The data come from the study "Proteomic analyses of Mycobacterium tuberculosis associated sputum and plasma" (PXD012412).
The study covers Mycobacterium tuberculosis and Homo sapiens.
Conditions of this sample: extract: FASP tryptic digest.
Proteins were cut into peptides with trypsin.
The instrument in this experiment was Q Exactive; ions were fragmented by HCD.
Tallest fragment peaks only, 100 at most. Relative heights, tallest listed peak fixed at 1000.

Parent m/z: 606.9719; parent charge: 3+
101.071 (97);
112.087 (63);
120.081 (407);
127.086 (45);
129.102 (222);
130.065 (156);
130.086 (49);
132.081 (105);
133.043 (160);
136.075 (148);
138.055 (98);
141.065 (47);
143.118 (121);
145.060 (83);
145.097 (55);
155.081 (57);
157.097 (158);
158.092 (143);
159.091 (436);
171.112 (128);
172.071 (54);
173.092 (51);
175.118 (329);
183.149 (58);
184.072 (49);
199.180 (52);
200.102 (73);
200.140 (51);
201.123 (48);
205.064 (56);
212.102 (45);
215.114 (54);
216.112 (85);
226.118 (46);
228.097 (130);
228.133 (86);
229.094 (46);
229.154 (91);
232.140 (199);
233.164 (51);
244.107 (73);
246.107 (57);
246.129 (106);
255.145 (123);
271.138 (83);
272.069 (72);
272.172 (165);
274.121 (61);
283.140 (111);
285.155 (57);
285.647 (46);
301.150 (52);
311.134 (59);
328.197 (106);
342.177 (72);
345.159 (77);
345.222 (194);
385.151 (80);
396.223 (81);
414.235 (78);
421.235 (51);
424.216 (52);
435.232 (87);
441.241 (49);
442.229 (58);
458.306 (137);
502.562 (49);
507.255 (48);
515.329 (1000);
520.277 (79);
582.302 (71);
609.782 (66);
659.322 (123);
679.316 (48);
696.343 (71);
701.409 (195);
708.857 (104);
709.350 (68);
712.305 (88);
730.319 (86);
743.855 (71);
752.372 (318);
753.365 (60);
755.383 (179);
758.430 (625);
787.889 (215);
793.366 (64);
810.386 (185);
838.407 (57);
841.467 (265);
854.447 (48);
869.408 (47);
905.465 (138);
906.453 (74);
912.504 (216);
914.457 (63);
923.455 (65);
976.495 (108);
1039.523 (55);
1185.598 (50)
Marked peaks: 175.118: y1, 232.140: y2, 345.222: y3, 458.306: y4, 515.329: y5, 701.409: y6, 758.430: y7, 905.465: y8, 976.495: y9, 171.112: b2, 442.229: b5, 730.319: b7, 158.092: y1-NH3, 215.114: y2-NH3, 328.197: y3-NH3, 841.467: y8-CH4SO, 912.504: y9-CH4SO, 424.216: b5-H2O, 712.305: b7-H2O, 143.118: a2, 414.235: a5, 285.155: GVQ internal, 345.159: C[Carbamidomethyl]LA internal, 101.071: Q immonium, 112.087: R-NH3 immonium, 133.043: C(cam) immonium, 159.091: W immonium
Rank 1: LGN[Deamidated]GVQC[Carbamidomethyl]LAM[Oxidation]GWGLLGR
Probability correct: 0.80
Not ruled out: LGNGVQ[Deamidated]C[Carbamidomethyl]LAM[Oxidation]GWGLLGR (prob. 0.15)
Too few site-determining ions to place the modification firmly.
From protein: Neutrophil elastase (ELANE, P08246) | Residues: 145-161 | Species: Homo sapiens | Observed mass: 1817.894 Da